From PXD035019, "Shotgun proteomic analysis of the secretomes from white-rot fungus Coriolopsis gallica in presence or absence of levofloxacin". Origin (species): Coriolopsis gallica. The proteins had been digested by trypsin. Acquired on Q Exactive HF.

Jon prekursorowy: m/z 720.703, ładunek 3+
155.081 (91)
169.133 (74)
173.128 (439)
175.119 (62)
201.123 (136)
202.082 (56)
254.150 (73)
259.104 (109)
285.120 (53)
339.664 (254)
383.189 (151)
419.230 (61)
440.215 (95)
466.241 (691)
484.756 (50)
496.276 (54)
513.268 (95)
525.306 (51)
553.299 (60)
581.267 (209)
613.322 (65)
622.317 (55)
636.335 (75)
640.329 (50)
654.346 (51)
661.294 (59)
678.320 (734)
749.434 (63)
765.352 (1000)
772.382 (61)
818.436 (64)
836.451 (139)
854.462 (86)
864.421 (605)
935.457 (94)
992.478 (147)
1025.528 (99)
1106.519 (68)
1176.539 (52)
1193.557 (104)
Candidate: AIGP[+15.9949]VADLTISNGAVSPDGFSR
Assignment confidence: 40%
Other possibilities: other, 60%
Neutral mass: 2159.087 Da
Matched peaks: 173.128 (IS-CO internal); 175.119 (y1); 201.123 (IS internal); 202.082 (SN internal); 259.104 (SNG internal); 339.664 (y6++); 466.241 (y4); 525.306 (b6); 581.267 (y5); 613.322 (P[+15.9949]VADLT internal); 622.317 (b7-H2O); 640.329 (b7); 661.294 (y6-NH3); 678.320 (y6); 765.352 (y7); 836.451 (b9-H2O); 854.462 (b9); 864.421 (y8); 935.457 (y9); 992.478 (y10); 1106.519 (y11); 1193.557 (y12)